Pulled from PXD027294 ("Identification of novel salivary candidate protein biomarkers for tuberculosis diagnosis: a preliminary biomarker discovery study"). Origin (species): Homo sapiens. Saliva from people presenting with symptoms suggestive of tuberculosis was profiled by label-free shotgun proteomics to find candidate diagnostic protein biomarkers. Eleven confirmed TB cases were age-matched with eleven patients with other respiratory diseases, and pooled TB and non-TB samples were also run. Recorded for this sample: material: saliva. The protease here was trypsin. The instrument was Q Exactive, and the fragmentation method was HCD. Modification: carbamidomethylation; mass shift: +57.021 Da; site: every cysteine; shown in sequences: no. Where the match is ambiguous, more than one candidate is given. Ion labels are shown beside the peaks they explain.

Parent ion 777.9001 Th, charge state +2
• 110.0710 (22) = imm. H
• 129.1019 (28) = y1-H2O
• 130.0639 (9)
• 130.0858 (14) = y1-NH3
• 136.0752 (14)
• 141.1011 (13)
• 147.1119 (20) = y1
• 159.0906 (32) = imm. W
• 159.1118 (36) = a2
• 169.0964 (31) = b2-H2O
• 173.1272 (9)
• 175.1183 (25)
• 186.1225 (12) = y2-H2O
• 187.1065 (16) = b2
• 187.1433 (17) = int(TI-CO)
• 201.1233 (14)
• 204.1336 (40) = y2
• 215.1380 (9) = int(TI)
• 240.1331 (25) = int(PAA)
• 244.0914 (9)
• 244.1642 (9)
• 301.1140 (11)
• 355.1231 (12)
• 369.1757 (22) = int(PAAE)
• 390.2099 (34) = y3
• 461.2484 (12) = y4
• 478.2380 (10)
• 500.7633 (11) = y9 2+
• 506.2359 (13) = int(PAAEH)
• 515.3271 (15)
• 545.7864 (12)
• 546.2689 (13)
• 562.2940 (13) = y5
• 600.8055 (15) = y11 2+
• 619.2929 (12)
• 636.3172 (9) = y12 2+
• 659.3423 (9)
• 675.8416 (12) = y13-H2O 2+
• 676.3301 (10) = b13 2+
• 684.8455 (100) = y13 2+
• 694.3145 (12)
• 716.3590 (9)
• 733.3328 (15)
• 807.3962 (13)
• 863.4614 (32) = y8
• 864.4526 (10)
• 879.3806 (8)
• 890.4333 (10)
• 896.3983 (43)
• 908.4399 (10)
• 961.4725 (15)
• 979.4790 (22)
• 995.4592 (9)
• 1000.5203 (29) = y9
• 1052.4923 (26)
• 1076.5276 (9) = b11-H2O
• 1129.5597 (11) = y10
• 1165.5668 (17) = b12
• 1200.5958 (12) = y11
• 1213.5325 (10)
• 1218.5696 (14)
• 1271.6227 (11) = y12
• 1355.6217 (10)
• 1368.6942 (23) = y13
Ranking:
1. SVPAAEHSTITAWGK 99%
Mods: none | Chemical formula: C69H107N19O22 | Calculated mass: 1553.7838 Da | Mass error: +1.2 ppm | Intensity explained: 62% | Bond coverage: 11 of 14 | Taxon: Homo sapiens | Peptide ends: one end was not made by the enzyme